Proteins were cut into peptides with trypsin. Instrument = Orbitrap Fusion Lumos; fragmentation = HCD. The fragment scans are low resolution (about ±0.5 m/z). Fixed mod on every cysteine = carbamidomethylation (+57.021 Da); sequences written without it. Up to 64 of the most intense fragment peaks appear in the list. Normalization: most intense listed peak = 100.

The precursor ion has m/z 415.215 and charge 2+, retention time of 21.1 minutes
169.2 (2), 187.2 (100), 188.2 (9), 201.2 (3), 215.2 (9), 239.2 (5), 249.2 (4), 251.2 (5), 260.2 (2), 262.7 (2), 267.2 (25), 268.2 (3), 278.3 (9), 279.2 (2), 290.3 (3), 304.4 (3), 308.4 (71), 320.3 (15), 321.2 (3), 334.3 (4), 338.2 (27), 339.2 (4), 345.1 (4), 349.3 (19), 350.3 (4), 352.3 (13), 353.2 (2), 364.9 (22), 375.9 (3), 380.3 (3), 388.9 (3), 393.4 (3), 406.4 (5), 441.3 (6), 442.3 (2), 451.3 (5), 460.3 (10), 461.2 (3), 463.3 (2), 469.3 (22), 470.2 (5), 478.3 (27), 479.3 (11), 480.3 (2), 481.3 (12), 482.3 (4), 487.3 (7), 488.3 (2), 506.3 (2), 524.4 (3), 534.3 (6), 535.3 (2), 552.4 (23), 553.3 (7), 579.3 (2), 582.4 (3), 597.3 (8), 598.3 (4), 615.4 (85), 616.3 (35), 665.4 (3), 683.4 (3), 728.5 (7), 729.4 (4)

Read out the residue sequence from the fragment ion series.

Precursor (2+) at m/z 415.215: neutral mass 828.415 Da.

y ladder as read from the C-terminus, with water plus a proton (19.018) as the base:
y2 278.3: +259.3 = a gap consistent with C(+57.02) + V, or K/Q + M
y3 349.3: +71.0 = A
y4 478.3: +129.0 = E
y5 615.4: +137.1 = H
y6 728.5: +113.1 = L/I
Delta (MH+ - last y): 100.9 = T

b series, reading in from the N-terminus, initial value a proton (1.007):
b2 215.2: +214.2 = a gap consistent with D + V, or L/I + T
b3 352.3: +137.1 = H
b4 481.3: +129.0 = E
b5 552.4: +71.1 = A
b6 683.4: +131.0 = M
What is left from the last b ion to MH+ less water: 128.0 = K/Q

The matched peptide reads TLHEAMK and has a calculated mass of 828.416 Da. The mass differences alone cannot distinguish L from I or K from Q.

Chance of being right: 0.99
Annotated peaks: a2 at 187.2; b2 at 215.2; y2-18 at 260.2; y2 at 278.3; y5^2 at 308.4; b3-18 at 334.3; y3 at 349.3; y3 isotope at 350.3; b3 at 352.3; b3 isotope at 353.2; y6^2 at 364.9; y4-18 at 460.3; b4-18 at 463.3; y4 at 478.3; y4 isotope at 479.3; b4 at 481.3; b4 isotope at 482.3; a5 at 524.4; b5-18 at 534.3; b5-18 isotope at 535.3; b5 at 552.4; b5 isotope at 553.3; y5-18 at 597.3; y5 at 615.4; y5 isotope at 616.3; b6-18 at 665.4; b6 at 683.4; y6 at 728.5; y6 isotope at 729.4